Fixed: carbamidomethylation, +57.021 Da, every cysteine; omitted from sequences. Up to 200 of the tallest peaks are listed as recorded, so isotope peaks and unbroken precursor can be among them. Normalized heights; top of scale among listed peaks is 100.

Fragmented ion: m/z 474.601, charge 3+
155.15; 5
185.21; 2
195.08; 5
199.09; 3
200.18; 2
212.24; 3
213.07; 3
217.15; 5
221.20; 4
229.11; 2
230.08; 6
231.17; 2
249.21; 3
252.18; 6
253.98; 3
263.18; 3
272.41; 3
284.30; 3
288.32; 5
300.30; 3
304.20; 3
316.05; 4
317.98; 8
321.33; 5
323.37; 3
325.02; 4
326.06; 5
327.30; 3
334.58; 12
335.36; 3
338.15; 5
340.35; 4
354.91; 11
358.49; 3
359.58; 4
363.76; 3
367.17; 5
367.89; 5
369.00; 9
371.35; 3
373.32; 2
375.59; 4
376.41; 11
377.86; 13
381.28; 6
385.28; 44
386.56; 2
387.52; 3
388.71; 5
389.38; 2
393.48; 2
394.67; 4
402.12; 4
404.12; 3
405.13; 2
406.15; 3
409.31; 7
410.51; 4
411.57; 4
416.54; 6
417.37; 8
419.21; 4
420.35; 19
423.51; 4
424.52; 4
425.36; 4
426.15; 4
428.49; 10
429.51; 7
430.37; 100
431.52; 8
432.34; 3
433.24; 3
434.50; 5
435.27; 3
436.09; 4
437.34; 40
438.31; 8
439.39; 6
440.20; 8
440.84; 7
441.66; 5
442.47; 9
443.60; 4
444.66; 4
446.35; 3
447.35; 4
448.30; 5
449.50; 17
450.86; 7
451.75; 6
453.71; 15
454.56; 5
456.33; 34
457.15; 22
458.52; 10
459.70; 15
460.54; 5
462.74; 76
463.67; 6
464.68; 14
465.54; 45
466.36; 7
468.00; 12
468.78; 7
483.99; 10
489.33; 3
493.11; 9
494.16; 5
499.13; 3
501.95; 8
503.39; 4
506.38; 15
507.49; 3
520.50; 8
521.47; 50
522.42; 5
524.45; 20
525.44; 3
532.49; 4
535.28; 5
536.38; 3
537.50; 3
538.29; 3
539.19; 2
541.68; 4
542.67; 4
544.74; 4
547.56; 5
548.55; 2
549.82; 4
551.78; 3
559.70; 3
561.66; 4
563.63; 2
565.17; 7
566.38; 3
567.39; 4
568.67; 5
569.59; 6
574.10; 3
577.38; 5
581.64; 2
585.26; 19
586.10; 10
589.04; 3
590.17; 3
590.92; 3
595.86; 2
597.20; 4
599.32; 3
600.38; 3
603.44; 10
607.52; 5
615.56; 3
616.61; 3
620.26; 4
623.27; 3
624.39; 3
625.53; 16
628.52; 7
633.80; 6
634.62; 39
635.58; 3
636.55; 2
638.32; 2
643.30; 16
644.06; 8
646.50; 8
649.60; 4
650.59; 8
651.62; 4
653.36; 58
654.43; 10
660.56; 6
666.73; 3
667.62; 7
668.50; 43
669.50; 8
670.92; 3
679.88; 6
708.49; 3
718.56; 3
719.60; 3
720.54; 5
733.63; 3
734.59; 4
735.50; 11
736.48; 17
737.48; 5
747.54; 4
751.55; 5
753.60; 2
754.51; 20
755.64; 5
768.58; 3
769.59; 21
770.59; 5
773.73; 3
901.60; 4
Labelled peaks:
m/z 420.35: y3 +VR(+10)K(+8)
m/z 521.47: y4 +T
m/z 668.50: y5 +F
m/z 769.59: y6 +T
m/z 385.28: y6(2+)
m/z 437.34: b5
m/z 524.45: b6 +S
m/z 653.36: b7 +E
m/z 754.51: b8 +T
m/z 377.86: b8(2+)
m/z 634.62: b12(2+)
m/z 376.41: y6-H2O(2+)
m/z 506.38: b6-H2O
m/z 736.48: b8-H2O
m/z 369.00: b8-H2O(2+)
m/z 442.47: b9-H2O(2+)
m/z 625.53: b12-H2O(2+)
m/z 438.31: b5 M+1
m/z 507.49: b6-H2O M+1
m/z 522.42: y4 M+1
m/z 525.44: b6 M+1
m/z 654.43: b7 M+1
m/z 669.50: y5 M+1
m/z 755.64: b8 M+1
m/z 770.59: y6 M+1
Peptide: R(+10)GGGVSETFTVR(+10)K(+8) [99%]
Formula: C41[13C]18H100N10[15N]10O19
Theoretical neutral mass: 1420.7781 Da
Share of listed intensity explained: 30%
Backbone bonds with an ion: 7 of 12
From protein: Large ribosomal subunit protein bL19 (rplS, A6QGE1)
Protein positions: 53-65
Organism: Staphylococcus aureus
Neutral mass: 1420.781 Da
Order not shown by the fragments: R1-V5, V11-R12

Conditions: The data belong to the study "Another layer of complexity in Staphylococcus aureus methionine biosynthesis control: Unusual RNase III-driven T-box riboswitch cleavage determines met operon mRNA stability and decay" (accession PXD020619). Taxon: Staphylococcus aureus subsp. aureus str. Newman. For digestion, trypsin was used. Fragmentation mode: CID. Expect fragment mass errors of up to 0.5 m/z.